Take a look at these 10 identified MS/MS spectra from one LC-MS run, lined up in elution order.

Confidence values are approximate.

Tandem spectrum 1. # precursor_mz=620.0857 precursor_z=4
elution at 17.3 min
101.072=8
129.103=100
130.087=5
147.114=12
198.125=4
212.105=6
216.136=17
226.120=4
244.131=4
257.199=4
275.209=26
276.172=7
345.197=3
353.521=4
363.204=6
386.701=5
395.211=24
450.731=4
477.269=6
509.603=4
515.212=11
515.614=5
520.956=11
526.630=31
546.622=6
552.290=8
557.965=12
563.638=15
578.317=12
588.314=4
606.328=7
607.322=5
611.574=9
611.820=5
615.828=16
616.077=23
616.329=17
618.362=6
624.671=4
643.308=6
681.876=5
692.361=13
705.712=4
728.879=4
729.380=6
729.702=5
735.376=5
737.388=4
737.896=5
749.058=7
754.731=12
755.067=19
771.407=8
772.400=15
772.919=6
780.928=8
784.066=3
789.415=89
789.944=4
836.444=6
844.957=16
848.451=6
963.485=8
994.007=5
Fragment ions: 129.103 (y1-H2O), 789.415 (y7), 275.209 (y2), 395.211 (y7^2+), 616.077 (prec-NH3^4+ iso1), 755.067 (y19^3+ iso1), 216.136 (b2), 616.329 (prec-NH3^4+ iso2), 844.957 (b14^2+), 615.828 (prec-NH3^4+), 563.638 (b14^3+), 692.361 (y6), 147.114 (y1), 578.317 (y5), 754.731 (y19^3+), 515.212 (internal PNTSD), 520.956 (b13^3+), 771.407 (y7-H2O), 780.928 (b13^2+), 963.485 (b8), 101.072 (immonium Q), 606.328 (b5), 276.172 (internal KF), 477.269 (y4), 643.308 (internal PNTSDK), 848.451 (b7), 212.105 (internal PN), 836.444 (b14-NH3^2+), 363.204 (b3), 130.087 (y1-NH3), 994.007 (y17^2+), 386.701 (y7-NH3^2+), 226.120 (internal QP), 244.131 (internal KD), 624.671 (y16^3+), 450.731 (y8-NH3^2+), 257.199 (y2-H2O), 198.125 (b2-H2O), 588.314 (b5-H2O), 705.712 (y18^3+), 345.197 (b3-H2O)
Top candidate: SKFKDLEDKKVNQQPNTSDKK
Estimated confidence: 99%
Not ruled out: n/a
Explained intensity: 78%
Species: Homo sapiens
Stretches of unproven order: S1-K2, L6-E7, K9-Q13, S18-D19

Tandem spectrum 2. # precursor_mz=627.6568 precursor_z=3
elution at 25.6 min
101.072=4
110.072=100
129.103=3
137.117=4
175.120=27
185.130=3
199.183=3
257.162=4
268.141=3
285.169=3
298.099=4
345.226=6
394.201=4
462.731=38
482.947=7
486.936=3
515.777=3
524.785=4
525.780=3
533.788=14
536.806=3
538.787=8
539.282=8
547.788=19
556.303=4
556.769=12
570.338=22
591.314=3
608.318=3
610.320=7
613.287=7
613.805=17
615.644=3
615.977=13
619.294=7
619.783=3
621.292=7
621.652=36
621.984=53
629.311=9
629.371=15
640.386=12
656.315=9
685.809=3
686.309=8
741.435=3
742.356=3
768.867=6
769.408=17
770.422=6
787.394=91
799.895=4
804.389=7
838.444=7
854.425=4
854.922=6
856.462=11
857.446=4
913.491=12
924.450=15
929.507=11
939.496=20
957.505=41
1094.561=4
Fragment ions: 110.072 (immonium H), 787.394 (y7), 621.984 (prec-NH3^3+), 957.505 (b8), 462.731 (y8^2+), 621.652 (prec-H2O^3+), 175.120 (y1), 570.338 (y5), 939.496 (b8-H2O), 547.788 (b9^2+), 924.450 (y8), 556.769 (y10^2+), 640.386 (b5), 856.462 (b7), 929.507 (a8), 656.315 (b11^2+), 538.787 (b9-H2O^2+), 539.282 (b9-NH3^2+), 804.389 (b14^2+), 838.444 (b7-H2O), 621.292 (y11^2+), 619.294 (b10-NH3^2+), 768.867 (b13^2+), 345.226 (y3), 394.201 (y7^2+), 257.162 (y2-NH3), 298.099 (internal HC[Carbamidomethyl]), 1094.561 (b9), 101.072 (a1), 285.169 (b2), 685.809 (y12^2+), 268.141 (b2-NH3), 742.356 (y13^2+)
Top candidate: QRIIEESTHC[Carbamidomethyl]GPQAVR
Estimated confidence: 98%
Not ruled out: n/a
Explained intensity: 75%
Species: Homo sapiens
Stretches of unproven order: Q1-R2, C10-G11, P12-Q13

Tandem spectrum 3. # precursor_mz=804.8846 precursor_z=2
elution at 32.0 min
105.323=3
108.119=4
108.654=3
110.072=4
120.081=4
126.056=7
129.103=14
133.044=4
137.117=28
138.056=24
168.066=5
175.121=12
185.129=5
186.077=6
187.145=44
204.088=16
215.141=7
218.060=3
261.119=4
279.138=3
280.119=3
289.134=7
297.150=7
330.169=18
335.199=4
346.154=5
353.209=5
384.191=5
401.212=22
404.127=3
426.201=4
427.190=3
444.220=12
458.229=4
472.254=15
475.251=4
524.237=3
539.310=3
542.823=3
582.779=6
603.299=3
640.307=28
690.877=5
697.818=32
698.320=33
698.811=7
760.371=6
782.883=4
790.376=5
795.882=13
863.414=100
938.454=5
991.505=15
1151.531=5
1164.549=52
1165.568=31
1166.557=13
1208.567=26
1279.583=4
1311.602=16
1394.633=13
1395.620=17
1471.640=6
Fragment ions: 863.414 (y7), 187.145 (a2), 698.320 (y12^2+ iso1), 697.818 (y12^2+), 640.307 (y11^2+), 1208.567 (b11), 401.212 (y3), 330.169 (b3), 991.505 (y8), 472.254 (y4), 1394.633 (y12), 795.882 (prec-H2O^2+), 175.121 (y1), 289.134 (internal C[Carbamidomethyl]K), 215.141 (b2), 384.191 (y3-NH3), 346.154 (internal GC[Carbamidomethyl]K), 1151.531 (y9), 1279.583 (y11), 133.044 (immonium C(cam)), 458.229 (b5), 404.127 (internal DAGC[Carbamidomethyl]), 603.299 (y5), 218.060 (internal GC[Carbamidomethyl])
Top candidate: TIDAGC[Carbamidomethyl]KPYMAPER
Estimated confidence: 99%
Not ruled out: n/a
Explained intensity: 54%
Species: Homo sapiens
Stretches of unproven order: T1-I2, A4-G5, P8-Y9, P12-E13

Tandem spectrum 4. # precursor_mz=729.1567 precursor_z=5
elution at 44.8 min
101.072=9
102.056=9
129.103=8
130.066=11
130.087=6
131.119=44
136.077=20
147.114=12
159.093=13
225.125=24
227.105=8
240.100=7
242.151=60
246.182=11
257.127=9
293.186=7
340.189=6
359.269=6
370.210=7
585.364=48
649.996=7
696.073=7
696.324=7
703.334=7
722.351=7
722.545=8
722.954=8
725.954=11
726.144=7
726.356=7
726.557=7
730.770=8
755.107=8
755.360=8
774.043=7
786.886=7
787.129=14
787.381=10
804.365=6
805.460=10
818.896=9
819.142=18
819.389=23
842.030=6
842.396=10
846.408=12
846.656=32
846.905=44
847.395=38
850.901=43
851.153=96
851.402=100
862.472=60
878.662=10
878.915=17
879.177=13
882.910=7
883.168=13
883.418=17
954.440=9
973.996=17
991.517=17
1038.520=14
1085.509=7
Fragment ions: 242.151 (b2), 862.472 (y8), 585.364 (y5), 225.125 (b2-NH3), 136.077 (immonium Y), 991.517 (y9), 973.996 (y19^2+), 1038.520 (y20^2+), 159.093 (immonium W), 147.114 (y1), 246.182 (y2), 102.056 (immonium E), 101.072 (immonium Q), 129.103 (y1-H2O), 370.210 (b3), 293.186 (y5^2+), 359.269 (y3), 130.087 (y1-NH3), 340.189 (internal PEI)
Top candidate: LQQQQRPEDAEDGAEGGGKRGEAGWEGGYPEIVK
Estimated confidence: 90%
Not ruled out: n/a
Explained intensity: 32%
Species: Homo sapiens
Stretches of unproven order: L1-Q2, Q4-A14, G16-W25, G27-Y29, P30-E31

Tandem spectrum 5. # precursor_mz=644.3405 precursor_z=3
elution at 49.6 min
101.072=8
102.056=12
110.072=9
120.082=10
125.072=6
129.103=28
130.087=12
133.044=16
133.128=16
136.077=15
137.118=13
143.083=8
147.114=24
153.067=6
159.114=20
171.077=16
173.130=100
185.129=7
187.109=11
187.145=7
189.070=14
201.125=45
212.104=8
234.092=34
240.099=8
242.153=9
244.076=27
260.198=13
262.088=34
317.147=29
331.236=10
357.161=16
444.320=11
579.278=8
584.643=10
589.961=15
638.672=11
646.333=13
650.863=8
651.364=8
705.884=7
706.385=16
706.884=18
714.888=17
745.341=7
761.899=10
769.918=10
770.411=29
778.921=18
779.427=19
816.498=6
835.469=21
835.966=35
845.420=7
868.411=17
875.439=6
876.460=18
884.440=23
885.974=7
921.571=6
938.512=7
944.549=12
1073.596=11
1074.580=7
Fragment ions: 835.966 (y14^2+ iso1), 234.092 (a2), 262.088 (b2), 770.411 (y13-NH3^2+), 129.103 (y1-H2O), 244.076 (b2-H2O), 147.114 (y1), 884.440 (b15-NH3^2+), 835.469 (y14^2+), 779.427 (y13^2+ iso1), 706.884 (y12-NH3^2+ iso1), 778.921 (y13^2+), 714.888 (y12^2+), 357.161 (b3-H2O), 133.044 (a1), 706.385 (y12-NH3^2+), 260.198 (y2), 944.549 (y8), 102.056 (immonium E), 130.087 (y1-NH3), 1073.596 (y9), 638.672 (prec-NH3^3+), 444.320 (y4), 331.236 (y3), 769.918 (y13-H2O^2+), 101.072 (immonium Q), 651.364 (y11^2+ iso1), 650.863 (y11^2+), 705.884 (y12-H2O^2+), 745.341 (b6), 816.498 (y7)
Top candidate: C[Carbamidomethyl]TIQQNLEQEKDIAIK
Estimated confidence: 99%
Not ruled out: n/a
Explained intensity: 52%
Species: Homo sapiens
Stretches of unproven order: C1-T2, E10-D12

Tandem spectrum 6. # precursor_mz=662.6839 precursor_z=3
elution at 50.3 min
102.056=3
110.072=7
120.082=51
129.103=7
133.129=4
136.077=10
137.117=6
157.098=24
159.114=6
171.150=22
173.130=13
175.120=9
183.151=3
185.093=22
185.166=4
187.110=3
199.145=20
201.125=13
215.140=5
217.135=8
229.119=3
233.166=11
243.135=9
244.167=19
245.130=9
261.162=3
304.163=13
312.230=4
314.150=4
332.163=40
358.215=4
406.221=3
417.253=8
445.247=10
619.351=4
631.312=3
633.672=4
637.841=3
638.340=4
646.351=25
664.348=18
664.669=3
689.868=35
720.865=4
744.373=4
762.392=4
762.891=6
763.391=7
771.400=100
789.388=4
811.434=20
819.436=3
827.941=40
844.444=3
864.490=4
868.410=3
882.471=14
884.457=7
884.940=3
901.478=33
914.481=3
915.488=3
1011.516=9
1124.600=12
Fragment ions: 771.400 (y13^2+), 120.082 (immonium F), 827.941 (y14^2+), 332.163 (b3), 689.868 (y12^2+), 901.478 (y15^2+), 646.351 (y11^2+), 157.098 (a2), 185.093 (b2), 304.163 (y2), 233.166 (internal FI-CO), 445.247 (b4), 136.077 (immonium Y), 245.130 (internal PF), 175.120 (y1), 417.253 (a4), 217.135 (internal PF-CO), 763.391 (y13-NH3^2+ iso1), 110.072 (immonium H), 762.891 (y13-NH3^2+), 633.672 (y16^3+), 314.150 (b3-H2O), 638.340 (y11-NH3^2+ iso1), 358.215 (internal PFI), 762.392 (y13-H2O^2+), 261.162 (internal FI), 102.056 (immonium E), 637.841 (y11-NH3^2+), 819.436 (y14-NH3^2+)
Top candidate: SPFIYSPIIAHNRGEER
Estimated confidence: 90%
Not ruled out: n/a
Explained intensity: 65%
Species: Homo sapiens
Stretches of unproven order: P7-E15

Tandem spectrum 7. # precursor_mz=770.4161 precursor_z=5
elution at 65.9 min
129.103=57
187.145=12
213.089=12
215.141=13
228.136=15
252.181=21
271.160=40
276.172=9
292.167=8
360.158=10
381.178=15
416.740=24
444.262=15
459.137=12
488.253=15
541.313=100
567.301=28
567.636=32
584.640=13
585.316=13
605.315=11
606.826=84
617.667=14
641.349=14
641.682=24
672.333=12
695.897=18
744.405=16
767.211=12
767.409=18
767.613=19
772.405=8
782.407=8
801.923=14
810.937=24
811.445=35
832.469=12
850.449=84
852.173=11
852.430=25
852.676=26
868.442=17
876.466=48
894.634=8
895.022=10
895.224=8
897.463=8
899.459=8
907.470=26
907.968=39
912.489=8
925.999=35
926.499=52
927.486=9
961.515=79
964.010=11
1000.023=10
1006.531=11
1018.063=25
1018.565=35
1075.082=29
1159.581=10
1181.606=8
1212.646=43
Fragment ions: 541.313 (y5), 850.449 (y15^2+), 606.826 (y11^2+), 961.515 (b16^2+), 129.103 (b2^2+), 926.499 (b15^2+ iso1), 876.466 (b14^2+), 1212.646 (y11), 271.160 (y5^2+), 907.968 (y16^2+ iso1), 925.999 (b15^2+), 811.445 (b13^2+ iso1), 1018.565 (b17^2+ iso1), 567.636 (y15^3+ iso1), 1075.082 (b18^2+), 567.301 (y15^3+), 907.470 (y16^2+), 1018.063 (b17^2+), 810.937 (b13^2+), 641.682 (b16^3+ iso1), 416.740 (y7^2+), 695.897 (b11^2+), 744.405 (y13^2+), 444.262 (y4), 228.136 (internal NL), 488.253 (internal PDFK), 381.178 (internal PPAD), 641.349 (b16^3+), 617.667 (b15^3+), 801.923 (y14^2+), 584.640 (b14^3+), 215.141 (internal IT), 187.145 (internal IT-CO), 832.469 (y7), 213.089 (internal PD), 605.315 (y16^3+), 964.010 (y17^2+), 360.158 (internal PDF), 276.172 (y2), 292.167 (internal YK)
Top candidate: KKLEEERHNLITEMVALNPDFKPPADYKPPATR
Estimated confidence: 90%
Not ruled out: n/a
Explained intensity: 80%
Species: Homo sapiens
Stretches of unproven order: L3-I11, T12-E13, F21-K22, P23-D26, Y27-K28, P30-A31, T32-R33

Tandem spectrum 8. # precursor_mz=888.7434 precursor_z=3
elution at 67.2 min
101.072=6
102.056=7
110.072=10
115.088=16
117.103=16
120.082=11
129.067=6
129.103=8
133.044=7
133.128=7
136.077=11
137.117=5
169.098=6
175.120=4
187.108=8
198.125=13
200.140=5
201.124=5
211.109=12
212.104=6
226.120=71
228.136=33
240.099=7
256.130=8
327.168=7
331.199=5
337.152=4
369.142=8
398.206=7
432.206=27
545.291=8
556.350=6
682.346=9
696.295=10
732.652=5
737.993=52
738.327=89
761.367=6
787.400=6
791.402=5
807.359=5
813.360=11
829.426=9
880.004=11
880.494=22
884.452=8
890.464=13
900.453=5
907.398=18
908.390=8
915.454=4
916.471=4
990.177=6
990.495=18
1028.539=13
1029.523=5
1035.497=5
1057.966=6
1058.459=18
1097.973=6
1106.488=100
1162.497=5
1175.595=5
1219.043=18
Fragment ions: 1106.488 (y18^2+), 228.136 (b2), 432.206 (y3), 1219.043 (y20^2+), 211.109 (b2-NH3), 136.077 (immonium Y), 120.082 (immonium F), 110.072 (immonium H), 682.346 (y5), 829.426 (y6), 545.291 (y4), 256.130 (internal PAS), 133.044 (immonium C(cam)), 101.072 (immonium Q), 1097.973 (y18-NH3^2+), 1057.966 (y17^2+), 900.453 (y7), 200.140 (a2), 175.120 (y1)
Top candidate: VQPQPPASC[Carbamidomethyl]SC[Carbamidomethyl]YFNQAFHLPC[Carbamidomethyl]R
Estimated confidence: 90%
Not ruled out: n/a
Explained intensity: 34%
Species: Homo sapiens
Stretches of unproven order: V1-Q2, P3-Q4, P6-Q15, P20-C21

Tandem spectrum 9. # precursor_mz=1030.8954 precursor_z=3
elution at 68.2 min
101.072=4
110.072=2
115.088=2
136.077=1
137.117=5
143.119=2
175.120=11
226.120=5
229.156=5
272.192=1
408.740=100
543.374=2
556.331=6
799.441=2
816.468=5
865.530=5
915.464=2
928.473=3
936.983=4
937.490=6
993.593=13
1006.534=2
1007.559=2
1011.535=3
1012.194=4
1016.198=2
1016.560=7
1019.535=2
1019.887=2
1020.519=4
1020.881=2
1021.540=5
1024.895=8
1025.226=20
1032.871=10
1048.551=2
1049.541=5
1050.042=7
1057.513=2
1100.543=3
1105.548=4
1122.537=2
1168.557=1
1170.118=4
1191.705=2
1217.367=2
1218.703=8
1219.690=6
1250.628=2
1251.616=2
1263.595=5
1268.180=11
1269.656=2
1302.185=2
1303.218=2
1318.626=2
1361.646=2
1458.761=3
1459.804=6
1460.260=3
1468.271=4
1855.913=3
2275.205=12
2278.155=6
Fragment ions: 408.740 (y7^2+), 1025.226 (prec-NH3^3+), 993.593 (b9), 2275.205 (b21), 1268.180 (y23^2+), 175.120 (y1), 1218.703 (b11), 1024.895 (prec-H2O^3+), 1050.042 (y19^2+ iso1), 937.490 (y17^2+ iso1), 1459.804 (b14), 556.331 (b5), 226.120 (internal QP), 1049.541 (y19^2+), 816.468 (y7), 865.530 (b8), 101.072 (immonium Q), 936.983 (y17^2+), 1170.118 (y21^2+), 1100.543 (y9-NH3), 1458.761 (b27^2+), 928.473 (y17-NH3^2+), 1855.913 (y17-NH3), 143.119 (a2), 799.441 (y7-NH3), 543.374 (y4), 272.192 (y4^2+)
Top candidate: AVQTRPVLQPQPGSLNSSIWDGSEVLRR
Estimated confidence: 90%
Not ruled out: n/a
Explained intensity: 70%
Species: Homo sapiens
Stretches of unproven order: A1-R5, P6-V7, P10-Q11, P12-S14, L15-D21, G22-E24, V25-R27

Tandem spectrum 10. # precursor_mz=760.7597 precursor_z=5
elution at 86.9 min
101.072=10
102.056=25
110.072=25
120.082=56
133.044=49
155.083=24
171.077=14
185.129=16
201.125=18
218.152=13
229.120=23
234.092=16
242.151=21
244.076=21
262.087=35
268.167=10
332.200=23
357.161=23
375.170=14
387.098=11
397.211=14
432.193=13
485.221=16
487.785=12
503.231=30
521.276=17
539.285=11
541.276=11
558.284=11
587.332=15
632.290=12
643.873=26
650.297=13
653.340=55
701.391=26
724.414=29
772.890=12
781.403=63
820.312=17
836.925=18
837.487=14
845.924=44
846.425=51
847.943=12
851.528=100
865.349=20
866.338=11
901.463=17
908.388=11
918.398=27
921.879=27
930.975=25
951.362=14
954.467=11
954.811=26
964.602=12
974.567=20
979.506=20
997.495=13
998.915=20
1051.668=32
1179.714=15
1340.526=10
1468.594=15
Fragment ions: 781.403 (y14^2+), 120.082 (immonium F), 653.340 (y18^3+), 846.425 (y15^2+ iso1), 133.044 (a1), 845.924 (y15^2+), 262.087 (b2), 503.231 (b5), 724.414 (y7), 921.879 (b15^2+), 643.873 (y12^2+), 701.391 (y13^2+), 930.975 (y17^2+), 110.072 (immonium H), 102.056 (immonium E), 155.083 (internal PG), 229.120 (internal DL), 357.161 (b3-H2O), 242.151 (internal LGA), 244.076 (b2-H2O), 865.349 (b14^2+), 979.506 (y18^2+), 998.915 (b17^2+), 974.567 (y9), 201.125 (y2-NH3), 836.925 (y15-H2O^2+), 521.276 (y14^3+), 185.129 (internal LA), 485.221 (b5-H2O), 234.092 (a2), 587.332 (y11^2+), 375.170 (b3), 397.211 (internal PGLE), 837.487 (y8), 218.152 (y2), 997.495 (y26^3+), 650.297 (b6), 432.193 (b4), 772.890 (y14-NH3^2+), 487.785 (y9^2+), 632.290 (b6-H2O), 954.467 (y25^3+), 268.167 (internal LPG), 101.072 (immonium Q)
Top candidate: C[Carbamidomethyl]TLGAFC[Carbamidomethyl]EC[Carbamidomethyl]DFRPDLPGLEC[Carbamidomethyl]DLAQHLAGQHLAK
Estimated confidence: 99%
Not ruled out: n/a
Explained intensity: 72%
Species: Homo sapiens
Stretches of unproven order: C1-T2, C9-D14, A23-Q24, A27-L31, A32-K33

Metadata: Derived from Homo sapiens. The sample: extract: whole proteome; method: triplex SILAC (light/medium/heavy), basic reversed-phase fractionation, Q Exactive; silac mix: light DMSO, medium lenalidomide 1 uM, heavy lenalidomide 10 uM; fraction: 17. The sample was digested using trypsin. Which fragmentation method? HCD.